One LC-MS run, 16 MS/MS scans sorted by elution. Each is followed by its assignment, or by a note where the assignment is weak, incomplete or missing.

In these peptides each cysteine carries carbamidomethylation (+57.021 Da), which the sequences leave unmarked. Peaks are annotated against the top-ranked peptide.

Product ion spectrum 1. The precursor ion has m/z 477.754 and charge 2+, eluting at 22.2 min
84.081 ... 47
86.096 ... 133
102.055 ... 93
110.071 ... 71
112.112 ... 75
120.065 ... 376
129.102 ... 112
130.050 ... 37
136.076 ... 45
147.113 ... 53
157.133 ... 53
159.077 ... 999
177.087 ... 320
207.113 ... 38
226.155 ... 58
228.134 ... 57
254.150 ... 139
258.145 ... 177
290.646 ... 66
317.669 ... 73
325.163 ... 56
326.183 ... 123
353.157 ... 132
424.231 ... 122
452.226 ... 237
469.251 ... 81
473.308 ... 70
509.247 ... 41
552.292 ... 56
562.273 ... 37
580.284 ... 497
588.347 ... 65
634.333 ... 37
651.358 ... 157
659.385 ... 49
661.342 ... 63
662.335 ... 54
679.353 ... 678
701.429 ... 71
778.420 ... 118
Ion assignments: 102.055 = y1-H2O, 110.071 = imm. H, 120.065 = y1, 159.077 = y2-H2O, 177.087 = y2, 228.134 = int(VQ), 258.145 = y3-H2O, 290.646 = b6++, 325.163 = a4, 353.157 = b4, 424.231 = a5, 452.226 = b5, 552.292 = a6, 562.273 = b6-H2O, 580.284 = b6, 651.358 = a7, 661.342 = b7-H2O, 679.353 = b7, 778.420 = b8
Best match: AGSHVQVVGT
Assignment confidence: 99%
Modified residues: none
Theoretical neutral mass: 953.4930 Da
Precursor neutral mass: 953.493 Da
Specificity: one end was not made by the enzyme

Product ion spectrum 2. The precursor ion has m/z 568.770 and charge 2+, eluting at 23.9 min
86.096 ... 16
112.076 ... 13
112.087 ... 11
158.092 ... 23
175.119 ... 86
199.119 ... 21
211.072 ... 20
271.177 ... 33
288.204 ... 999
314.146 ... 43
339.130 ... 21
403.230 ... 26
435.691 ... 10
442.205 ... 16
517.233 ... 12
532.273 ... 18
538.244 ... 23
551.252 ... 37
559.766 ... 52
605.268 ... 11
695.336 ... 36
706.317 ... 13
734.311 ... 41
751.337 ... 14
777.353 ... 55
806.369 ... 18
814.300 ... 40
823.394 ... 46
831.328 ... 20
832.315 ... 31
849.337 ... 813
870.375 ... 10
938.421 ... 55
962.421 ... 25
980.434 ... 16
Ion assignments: 86.096 = imm. L/I, 112.087 = imm. R-NH3, 158.092 = y1-NH3, 175.119 = y1, 199.119 = b1, 271.177 = y2-NH3, 288.204 = y2, 314.146 = b2, 403.230 = y3, 442.205 = b3, 532.273 = y4, 559.766 = precursor-H2O++, 605.268 = b4, 695.336 = y5, 706.317 = a5, 734.311 = b5, 806.369 = y6-NH3, 823.394 = y6, 831.328 = b6-H2O, 832.315 = b6-NH3, 849.337 = b6, 938.421 = y7, 962.421 = b7
Best match: (ac)-RDQYEDLR
Assignment confidence: 85%
Modified residues: acetylation on the N-terminus
Theoretical neutral mass: 1135.5258 Da
Precursor neutral mass: 1135.525 Da

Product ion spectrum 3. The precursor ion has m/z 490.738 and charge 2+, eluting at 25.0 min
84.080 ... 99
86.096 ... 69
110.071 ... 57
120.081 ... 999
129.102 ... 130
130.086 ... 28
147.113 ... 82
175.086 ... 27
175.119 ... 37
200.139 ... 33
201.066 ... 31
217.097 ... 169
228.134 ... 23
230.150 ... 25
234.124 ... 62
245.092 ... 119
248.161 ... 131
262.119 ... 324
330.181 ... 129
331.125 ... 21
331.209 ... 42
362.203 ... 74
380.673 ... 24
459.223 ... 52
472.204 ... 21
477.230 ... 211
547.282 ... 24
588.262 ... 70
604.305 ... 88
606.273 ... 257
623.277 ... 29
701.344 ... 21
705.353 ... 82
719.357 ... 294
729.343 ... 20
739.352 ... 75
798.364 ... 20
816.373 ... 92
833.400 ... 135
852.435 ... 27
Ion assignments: 84.080 = imm. K-NH3, 86.096 = imm. L/I, 120.081 = imm. F, 129.102 = y1-H2O, 130.086 = y1-NH3, 147.113 = y1, 200.139 = int(NI-CO), 228.134 = int(NI), 230.150 = y2-H2O, 234.124 = a2, 245.092 = b2-NH3, 248.161 = y2, 262.119 = b2, 331.125 = int(N(deam)NT), 362.203 = y3, 459.223 = y4-H2O, 472.204 = int(NIEN(deam)), 477.230 = y4, 588.262 = y5-H2O, 606.273 = y5, 701.344 = y6-H2O, 719.357 = y6, 816.373 = y7-NH3, 833.400 = y7
Best match: FNIEN(deam)NTK
Assignment confidence: 85%
Other candidates: FNIENN(deam)TK (10%)
The peaks do not settle the modification site.
Modified residues: deamidation on N5
Theoretical neutral mass: 979.4611 Da
Precursor neutral mass: 979.461 Da

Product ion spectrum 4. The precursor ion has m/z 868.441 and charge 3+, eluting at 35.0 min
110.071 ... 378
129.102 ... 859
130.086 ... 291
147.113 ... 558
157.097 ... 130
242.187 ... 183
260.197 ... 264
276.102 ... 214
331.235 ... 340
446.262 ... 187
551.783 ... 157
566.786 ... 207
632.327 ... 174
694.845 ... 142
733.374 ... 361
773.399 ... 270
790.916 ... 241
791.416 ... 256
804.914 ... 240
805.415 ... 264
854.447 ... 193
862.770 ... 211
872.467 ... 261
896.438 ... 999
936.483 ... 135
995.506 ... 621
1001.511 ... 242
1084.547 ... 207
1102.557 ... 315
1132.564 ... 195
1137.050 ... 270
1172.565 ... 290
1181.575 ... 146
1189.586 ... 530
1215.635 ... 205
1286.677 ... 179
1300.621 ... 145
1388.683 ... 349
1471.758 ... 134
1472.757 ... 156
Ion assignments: nothing assigned
Best match: no peptide assigned
Precursor neutral mass: 2602.301 Da

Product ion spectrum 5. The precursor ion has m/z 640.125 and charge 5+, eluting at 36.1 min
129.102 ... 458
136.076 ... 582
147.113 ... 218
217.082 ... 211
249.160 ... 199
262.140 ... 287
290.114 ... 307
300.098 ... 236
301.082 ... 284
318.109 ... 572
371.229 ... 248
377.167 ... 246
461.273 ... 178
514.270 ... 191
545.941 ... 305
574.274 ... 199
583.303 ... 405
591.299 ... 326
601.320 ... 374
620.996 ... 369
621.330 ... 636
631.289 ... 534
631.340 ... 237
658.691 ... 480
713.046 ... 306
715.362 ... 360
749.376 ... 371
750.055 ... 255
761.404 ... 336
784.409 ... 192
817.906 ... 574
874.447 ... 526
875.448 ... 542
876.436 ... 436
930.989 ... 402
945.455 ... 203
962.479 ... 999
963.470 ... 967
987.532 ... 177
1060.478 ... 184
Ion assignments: 129.102 = y1-H2O, 136.076 = imm. Y, 147.113 = y1, 217.082 = int(ES), 262.140 = y7+++, 371.229 = b3, 461.273 = y5, 514.270 = y9++, 583.303 = y15+++, 601.320 = b5, 620.996 = y16+++, 621.330 = y16+++ isotope, 658.691 = y17+++, 713.046 = y18+++, 715.362 = b6, 749.376 = y13++, 784.409 = y7, 817.906 = y14++, 874.447 = y15++, 930.989 = y16++, 987.532 = y17++, 1060.478 = b9
Best match: KIESE(me)NTDEYIILHNIQDKDWHSGVAK
Assignment confidence: 70%
Other candidates: KIE(me)SENTDEYIILHNIQDKDWHSGVAK (10%)
The peaks do not settle the modification site.
Precursor neutral mass: 3195.589 Da

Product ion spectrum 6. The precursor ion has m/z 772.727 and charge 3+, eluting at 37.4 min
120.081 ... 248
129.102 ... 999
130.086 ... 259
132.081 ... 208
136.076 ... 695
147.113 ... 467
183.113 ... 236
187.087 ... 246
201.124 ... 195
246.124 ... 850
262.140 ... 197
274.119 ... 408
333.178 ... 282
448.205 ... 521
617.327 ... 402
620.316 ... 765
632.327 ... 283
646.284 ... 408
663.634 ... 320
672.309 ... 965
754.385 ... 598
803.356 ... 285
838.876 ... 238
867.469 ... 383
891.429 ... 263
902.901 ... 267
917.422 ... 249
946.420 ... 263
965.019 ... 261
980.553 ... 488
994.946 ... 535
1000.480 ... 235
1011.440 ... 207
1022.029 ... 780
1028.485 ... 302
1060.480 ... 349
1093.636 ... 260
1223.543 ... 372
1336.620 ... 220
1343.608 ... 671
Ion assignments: 129.102 = y1-H2O, 130.086 = y1-NH3, 136.076 = imm. Y, 147.113 = y1, 187.087 = y3-NH3++, 262.140 = y2, 617.327 = y5, 754.385 = y6, 867.469 = y7, 917.422 = b8, 980.553 = y8, 1060.480 = b9, 1093.636 = y9, 1223.543 = b10, 1336.620 = b11
Best match: KIESE(me)NSDE(me)YIILHNIQDK
Assignment confidence: 35%
Other candidates: KIE(me)SENSDE(me)YIILHNIQDK (35%); KIESENSD(me)E(me)YIILHNIQDK (10%)
The peaks do not settle the modification site.
Precursor neutral mass: 2315.159 Da

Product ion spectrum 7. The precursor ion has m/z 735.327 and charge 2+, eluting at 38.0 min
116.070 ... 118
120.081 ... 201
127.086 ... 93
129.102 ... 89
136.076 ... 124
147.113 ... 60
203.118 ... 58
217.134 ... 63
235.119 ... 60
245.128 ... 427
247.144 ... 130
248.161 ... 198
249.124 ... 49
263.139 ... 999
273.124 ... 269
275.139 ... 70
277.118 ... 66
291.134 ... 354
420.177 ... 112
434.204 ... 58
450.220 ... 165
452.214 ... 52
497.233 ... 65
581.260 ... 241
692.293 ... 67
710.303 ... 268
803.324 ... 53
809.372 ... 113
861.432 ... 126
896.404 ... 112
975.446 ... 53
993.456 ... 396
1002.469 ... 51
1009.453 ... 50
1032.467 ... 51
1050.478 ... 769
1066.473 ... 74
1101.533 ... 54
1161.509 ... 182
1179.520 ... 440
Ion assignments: 116.070 = a1, 120.081 = imm. F, 129.102 = y1-H2O, 147.113 = y1, 248.161 = y2, 249.124 = int(FE-CO), 263.139 = a2, 273.124 = b2-H2O, 277.118 = int(FE), 291.134 = b2, 420.177 = b3, 450.220 = y4, 497.233 = y9++, 581.260 = y5, 692.293 = y6-H2O, 710.303 = y6, 809.372 = y7, 896.404 = y8, 975.446 = y9-H2O, 993.456 = y9, 1032.467 = y10-H2O, 1050.478 = y10, 1161.509 = y11-H2O, 1179.520 = y11
Best match: (ac)-TFEGPSVEMSDTK
Assignment confidence: 70%
Precursor neutral mass: 1468.639 Da

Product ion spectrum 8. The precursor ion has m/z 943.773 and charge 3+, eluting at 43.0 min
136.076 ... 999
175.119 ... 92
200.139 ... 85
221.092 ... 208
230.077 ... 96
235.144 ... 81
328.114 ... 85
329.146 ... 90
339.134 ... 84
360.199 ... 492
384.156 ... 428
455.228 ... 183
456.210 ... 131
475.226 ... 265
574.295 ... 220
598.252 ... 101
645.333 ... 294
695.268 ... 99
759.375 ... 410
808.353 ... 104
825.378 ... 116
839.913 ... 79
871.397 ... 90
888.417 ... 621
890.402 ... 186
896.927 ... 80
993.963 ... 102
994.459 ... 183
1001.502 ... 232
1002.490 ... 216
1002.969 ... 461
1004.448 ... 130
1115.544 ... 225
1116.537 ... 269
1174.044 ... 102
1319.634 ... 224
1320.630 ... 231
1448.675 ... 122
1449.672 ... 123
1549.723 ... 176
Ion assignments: 136.076 = imm. Y, 175.119 = y1, 221.092 = b2, 230.077 = int(DN), 328.114 = int(PN(deam)D), 329.146 = int(VDN), 360.199 = y3, 384.156 = b3, 456.210 = int(PN(deam)DK), 475.226 = y4, 574.295 = y5, 598.252 = b5, 645.333 = y6, 695.268 = b6-NH3, 759.375 = y7, 808.353 = b7-NH3, 825.378 = b7, 871.397 = y8-NH3, 888.417 = y8, 896.927 = y16++, 993.963 = y18-H2O++, 994.459 = y18-NH3++, 1001.502 = y9, 1002.969 = y18++, 1115.544 = y10, 1116.537 = y20++, 1174.044 = y21++, 1319.634 = y12, 1320.630 = y12 isotope, 1448.675 = y13, 1449.672 = y13 isotope, 1549.723 = y14
Best match: YGYVDNLPN(deam)DKTEGFNIENAVDANR
Assignment confidence: 98%
Modified residues: deamidation on N9
Theoretical neutral mass: 2828.2889 Da
Precursor neutral mass: 2828.297 Da

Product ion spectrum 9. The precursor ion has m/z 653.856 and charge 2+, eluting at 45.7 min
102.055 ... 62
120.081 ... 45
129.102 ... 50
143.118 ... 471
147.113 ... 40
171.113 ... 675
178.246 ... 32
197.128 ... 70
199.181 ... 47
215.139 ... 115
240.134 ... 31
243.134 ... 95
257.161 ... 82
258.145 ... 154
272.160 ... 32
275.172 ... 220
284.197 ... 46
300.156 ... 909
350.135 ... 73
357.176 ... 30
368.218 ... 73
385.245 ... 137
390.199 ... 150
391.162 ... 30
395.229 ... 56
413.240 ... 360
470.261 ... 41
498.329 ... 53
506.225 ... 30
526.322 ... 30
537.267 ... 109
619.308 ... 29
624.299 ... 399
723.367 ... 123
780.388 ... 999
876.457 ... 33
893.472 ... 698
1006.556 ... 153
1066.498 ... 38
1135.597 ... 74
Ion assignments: 102.055 = imm. E, 120.081 = imm. F, 129.102 = y1-H2O, 143.118 = a2, 147.113 = y1, 171.113 = b2, 215.139 = int(LE-CO), 243.134 = int(LE), 257.161 = y2-H2O, 258.145 = y2-NH3, 272.160 = a3, 275.172 = y2, 284.197 = int(IIG), 300.156 = b3, 350.135 = int(SFD), 385.245 = a4, 390.199 = y3, 391.162 = int(FDQ), 395.229 = b4-H2O, 413.240 = b4, 498.329 = a5, 526.322 = b5, 537.267 = y4, 624.299 = y5, 723.367 = y6, 780.388 = y7, 893.472 = y8, 1006.556 = y9, 1135.597 = y10
Best match: GLEIIGVSFDQK as its M+1 isotope
Assignment confidence: 99%
Modified residues: none
Theoretical neutral mass: 1304.6976 Da
Precursor neutral mass: 1305.697 Da (M+1 peak)

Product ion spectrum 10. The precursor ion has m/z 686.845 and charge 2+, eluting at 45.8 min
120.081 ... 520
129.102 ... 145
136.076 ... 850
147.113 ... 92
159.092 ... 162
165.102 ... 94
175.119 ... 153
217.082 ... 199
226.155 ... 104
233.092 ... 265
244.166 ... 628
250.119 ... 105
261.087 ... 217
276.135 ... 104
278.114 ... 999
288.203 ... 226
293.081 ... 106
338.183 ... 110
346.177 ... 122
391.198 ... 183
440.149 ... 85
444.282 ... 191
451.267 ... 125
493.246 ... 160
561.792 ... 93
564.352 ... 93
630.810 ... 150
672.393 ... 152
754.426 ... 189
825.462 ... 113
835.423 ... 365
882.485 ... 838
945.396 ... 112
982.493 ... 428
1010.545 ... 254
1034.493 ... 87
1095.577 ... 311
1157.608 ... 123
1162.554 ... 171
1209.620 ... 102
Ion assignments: 120.081 = imm. F, 129.102 = y1-H2O, 136.076 = imm. Y, 147.113 = y1, 226.155 = y2-H2O, 244.166 = y2, 250.119 = a2, 261.087 = b2-NH3, 278.114 = b2, 293.081 = int(M(diox)E), 391.198 = b3, 440.149 = int(FM(diox)E), 444.282 = y4, 672.393 = y6, 835.423 = y7, 982.493 = y8, 1095.577 = y9, 1209.620 = y10
Best match: YNLFM(diox)EVSLPK
Assignment confidence: 90%
Modified residues: dioxidation on M5
Theoretical neutral mass: 1371.6744 Da
Precursor neutral mass: 1371.675 Da

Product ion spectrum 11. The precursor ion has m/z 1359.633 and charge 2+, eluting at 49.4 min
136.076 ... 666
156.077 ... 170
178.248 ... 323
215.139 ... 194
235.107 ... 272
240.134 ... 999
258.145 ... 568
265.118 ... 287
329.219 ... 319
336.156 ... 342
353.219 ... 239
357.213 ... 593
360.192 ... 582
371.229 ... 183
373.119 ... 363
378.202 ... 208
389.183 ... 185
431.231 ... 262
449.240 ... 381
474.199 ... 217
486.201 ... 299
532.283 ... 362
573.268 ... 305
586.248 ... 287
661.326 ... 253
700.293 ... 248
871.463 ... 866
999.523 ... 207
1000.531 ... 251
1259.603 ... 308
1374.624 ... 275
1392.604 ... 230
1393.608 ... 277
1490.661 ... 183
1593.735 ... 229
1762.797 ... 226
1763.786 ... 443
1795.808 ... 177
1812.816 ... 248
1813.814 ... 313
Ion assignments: 240.134 = b3-H2O, 258.145 = b3, 329.219 = a4, 357.213 = b4, 373.119 = int(PCD), 486.201 = int(LPCD), 532.283 = y4, 661.326 = y5, 871.463 = y7, 999.523 = y8, 1000.531 = y8 isotope, 1259.603 = y10, 1374.624 = y11
Best match: GTVVLPCDLCLDDMEQPIETQQR as its M+1 isotope
Assignment confidence: 90%
Modified residues: only the fixed ones
Theoretical neutral mass: 2716.2506 Da
Precursor neutral mass: 2717.251 Da (M+1 peak)

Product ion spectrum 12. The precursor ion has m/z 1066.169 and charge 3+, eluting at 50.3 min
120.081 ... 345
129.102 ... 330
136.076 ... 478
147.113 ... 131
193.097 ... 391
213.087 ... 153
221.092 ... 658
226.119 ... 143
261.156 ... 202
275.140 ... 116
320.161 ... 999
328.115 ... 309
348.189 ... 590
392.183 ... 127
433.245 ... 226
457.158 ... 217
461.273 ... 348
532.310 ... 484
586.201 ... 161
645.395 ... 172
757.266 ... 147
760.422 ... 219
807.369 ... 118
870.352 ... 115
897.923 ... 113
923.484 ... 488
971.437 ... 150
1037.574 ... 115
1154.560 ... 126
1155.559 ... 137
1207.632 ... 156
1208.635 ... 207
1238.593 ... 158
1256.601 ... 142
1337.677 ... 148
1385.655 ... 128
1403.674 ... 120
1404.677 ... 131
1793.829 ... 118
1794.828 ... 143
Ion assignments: 120.081 = imm. F, 129.102 = y1-H2O, 136.076 = imm. Y, 147.113 = y1, 193.097 = a2, 213.087 = int(PD), 221.092 = b2, 261.156 = y2, 320.161 = b3, 328.115 = int(PDD), 348.189 = y3, 392.183 = int(IYD), 433.245 = b4, 457.158 = int(PDDE), 461.273 = y4, 532.310 = y5, 586.201 = int(PDDEE), 645.395 = y6, 760.422 = y7, 923.484 = y8, 1154.560 = b9, 1155.559 = b9 isotope, 1207.632 = y11, 1208.635 = y11 isotope, 1385.655 = b11-NH3
Best match: GYVIYWDKETFPDDEEGNIYDIALSNK as its M+2 isotope
Assignment confidence: 98%
Modified residues: none
Theoretical neutral mass: 3193.4768 Da
Precursor neutral mass: 3195.485 Da (M+2 peak)

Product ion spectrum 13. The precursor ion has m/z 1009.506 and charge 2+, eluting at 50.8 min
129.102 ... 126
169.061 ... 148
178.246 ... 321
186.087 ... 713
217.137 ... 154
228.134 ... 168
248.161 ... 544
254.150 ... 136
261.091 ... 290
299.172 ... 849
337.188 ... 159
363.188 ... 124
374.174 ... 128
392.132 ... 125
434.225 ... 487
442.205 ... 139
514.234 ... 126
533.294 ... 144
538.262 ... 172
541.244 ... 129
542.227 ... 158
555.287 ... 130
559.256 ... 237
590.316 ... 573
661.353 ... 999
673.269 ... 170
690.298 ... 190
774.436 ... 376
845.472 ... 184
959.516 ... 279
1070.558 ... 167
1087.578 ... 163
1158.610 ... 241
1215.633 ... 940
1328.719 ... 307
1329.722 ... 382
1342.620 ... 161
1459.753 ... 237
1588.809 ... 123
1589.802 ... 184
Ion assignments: 129.102 = y1-H2O, 169.061 = b2-NH3, 186.087 = b2, 228.134 = int(AGV), 299.172 = b3, 374.174 = int(LME), 392.132 = int(MEM), 541.244 = b5-H2O, 542.227 = b5-NH3, 559.256 = b5, 673.269 = b6-NH3, 690.298 = b6, 1158.610 = y12, 1215.633 = y13, 1328.719 = y14, 1329.722 = y14 isotope, 1459.753 = y15, 1588.809 = y16, 1589.802 = y16 isotope
Best match: ANLMEMLGTQNAIAGVADAK
Assignment confidence: 90%
Modified residues: none
Theoretical neutral mass: 2016.9972 Da
Precursor neutral mass: 2016.997 Da
Specificity: one end was not made by the enzyme

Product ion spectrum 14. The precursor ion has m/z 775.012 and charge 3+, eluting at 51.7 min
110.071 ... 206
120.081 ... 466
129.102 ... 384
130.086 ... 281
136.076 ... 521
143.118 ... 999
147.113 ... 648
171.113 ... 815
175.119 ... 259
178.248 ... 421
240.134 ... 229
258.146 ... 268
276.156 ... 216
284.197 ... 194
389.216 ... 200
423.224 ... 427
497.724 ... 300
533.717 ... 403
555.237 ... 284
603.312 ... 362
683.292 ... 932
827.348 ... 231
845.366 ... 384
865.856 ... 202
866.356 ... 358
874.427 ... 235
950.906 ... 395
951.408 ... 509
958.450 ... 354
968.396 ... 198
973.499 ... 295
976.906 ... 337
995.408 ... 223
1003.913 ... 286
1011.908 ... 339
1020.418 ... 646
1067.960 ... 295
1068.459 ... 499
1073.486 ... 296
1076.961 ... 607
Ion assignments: 120.081 = imm. F, 129.102 = y1-H2O, 130.086 = y1-NH3, 136.076 = imm. Y, 143.118 = a2, 147.113 = y1, 171.113 = b2, 258.146 = y2-H2O, 276.156 = y2, 284.197 = b3, 423.224 = y3, 827.348 = y14++, 845.366 = y7, 958.450 = y8, 968.396 = y17-NH3++, 976.906 = y17++, 1011.908 = y18-NH3++, 1020.418 = y18++, 1067.960 = y19-H2O++, 1068.459 = y19-H2O++ isotope, 1073.486 = y9, 1076.961 = y19++
Best match: AVLSNNAWGDALDISGYDFEK plus a calcium ion in place of two protons (+37.947 Da), site not determined
Assignment confidence: 90%
Precursor neutral mass: 2322.014 Da

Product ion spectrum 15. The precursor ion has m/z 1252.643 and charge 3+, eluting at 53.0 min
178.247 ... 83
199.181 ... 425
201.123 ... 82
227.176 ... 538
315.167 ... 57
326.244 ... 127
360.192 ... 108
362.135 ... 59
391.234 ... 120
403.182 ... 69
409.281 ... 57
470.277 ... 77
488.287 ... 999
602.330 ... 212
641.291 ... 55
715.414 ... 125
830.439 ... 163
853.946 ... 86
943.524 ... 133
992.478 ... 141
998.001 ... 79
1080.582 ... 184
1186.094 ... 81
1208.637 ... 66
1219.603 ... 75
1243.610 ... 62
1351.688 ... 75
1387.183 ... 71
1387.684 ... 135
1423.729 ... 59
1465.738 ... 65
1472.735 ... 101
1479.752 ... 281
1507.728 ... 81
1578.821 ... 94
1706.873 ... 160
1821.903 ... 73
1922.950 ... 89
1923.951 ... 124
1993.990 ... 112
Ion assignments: nothing assigned
Best match: no confident match
Precursor neutral mass: 3754.907 Da

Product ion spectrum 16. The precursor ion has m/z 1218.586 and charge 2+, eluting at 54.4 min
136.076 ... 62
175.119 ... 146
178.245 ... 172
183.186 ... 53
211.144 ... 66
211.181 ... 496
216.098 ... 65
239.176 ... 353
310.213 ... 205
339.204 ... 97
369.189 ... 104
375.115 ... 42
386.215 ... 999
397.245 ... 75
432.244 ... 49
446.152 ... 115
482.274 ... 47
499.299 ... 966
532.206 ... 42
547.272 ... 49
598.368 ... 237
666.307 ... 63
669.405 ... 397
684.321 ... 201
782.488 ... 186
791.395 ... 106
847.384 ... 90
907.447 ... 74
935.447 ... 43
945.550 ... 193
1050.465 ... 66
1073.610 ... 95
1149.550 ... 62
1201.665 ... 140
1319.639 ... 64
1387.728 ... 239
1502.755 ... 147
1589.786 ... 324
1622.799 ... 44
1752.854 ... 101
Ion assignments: 136.076 = imm. Y, 175.119 = y1, 211.144 = int(LP), 211.181 = a2, 216.098 = int(ASG), 239.176 = b2, 310.213 = b3, 369.189 = y3-NH3, 375.115 = int(SGDD), 386.215 = y3, 397.245 = b4, 482.274 = y4-NH3, 499.299 = y4, 598.368 = y5, 666.307 = b7-H2O, 669.405 = y6, 684.321 = b7, 782.488 = y7, 847.384 = b8, 945.550 = y8, 1073.610 = y9, 1201.665 = y10, 1387.728 = y12, 1502.755 = y13, 1589.786 = y14, 1752.854 = y15
Best match: (+26)-IVASGDDYSDGEQQYLAVLPNR
Assignment confidence: 85%
Modified residues: an acetaldehyde adduct on the N-terminus
Theoretical neutral mass: 2435.1605 Da
Precursor neutral mass: 2435.157 Da

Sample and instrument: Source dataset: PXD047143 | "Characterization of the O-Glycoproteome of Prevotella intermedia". This sample is of Prevotella intermedia ATCC 25611 = DSM 20706 origin. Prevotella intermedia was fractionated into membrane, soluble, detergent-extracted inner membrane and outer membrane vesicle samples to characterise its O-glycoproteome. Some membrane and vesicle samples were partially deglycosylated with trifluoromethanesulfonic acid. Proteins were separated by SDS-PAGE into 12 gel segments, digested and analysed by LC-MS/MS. Recorded for this sample: strain: ATCC 25611. The digestion used trypsin. Data were collected on Orbitrap Fusion Lumos.